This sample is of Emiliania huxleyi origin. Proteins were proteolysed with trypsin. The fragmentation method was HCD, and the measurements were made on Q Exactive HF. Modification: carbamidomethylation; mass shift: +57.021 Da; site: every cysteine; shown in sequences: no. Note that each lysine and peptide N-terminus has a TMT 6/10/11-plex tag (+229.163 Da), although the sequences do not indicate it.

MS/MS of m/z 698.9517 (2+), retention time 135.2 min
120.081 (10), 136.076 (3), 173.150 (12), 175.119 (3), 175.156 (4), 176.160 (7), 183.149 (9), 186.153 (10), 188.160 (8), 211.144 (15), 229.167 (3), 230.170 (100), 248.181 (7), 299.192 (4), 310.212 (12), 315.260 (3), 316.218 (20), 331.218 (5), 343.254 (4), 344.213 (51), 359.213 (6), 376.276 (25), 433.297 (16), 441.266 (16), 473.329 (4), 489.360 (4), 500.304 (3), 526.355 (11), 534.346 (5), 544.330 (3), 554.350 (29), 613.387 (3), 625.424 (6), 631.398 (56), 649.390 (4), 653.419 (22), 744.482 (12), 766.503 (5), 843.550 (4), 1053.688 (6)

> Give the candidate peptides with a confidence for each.
* NPLVLPTGK, probability 99%

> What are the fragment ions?
230.170 [tag ion]; 631.398 [y4]; 344.213 [b1]; 554.350 [b3]; 376.276 [y1]; 653.419 [b4]; 316.218 [a1]; 441.266 [b2]; 433.297 [y2]; 211.144 [int(PL)]; 744.482 [y5]; 310.212 [int(PLV)]; 526.355 [a3]; 183.149 [int(PL-CO)]; 625.424 [a4]; 1053.688 [y8]; 766.503 [b5]; 534.346 [y3]; 843.550 [y6]; 613.387 [y4-H2O]

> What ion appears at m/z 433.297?
Assignment for m/z 433.297: y2, i.e. the last 2 residues (GK), charge 1+.

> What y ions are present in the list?
y1, y2, y3, y4, y5, y6 and y8.

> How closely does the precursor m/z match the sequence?
Since the calculated m/z is 698.9500, the error works out to +2.4 ppm.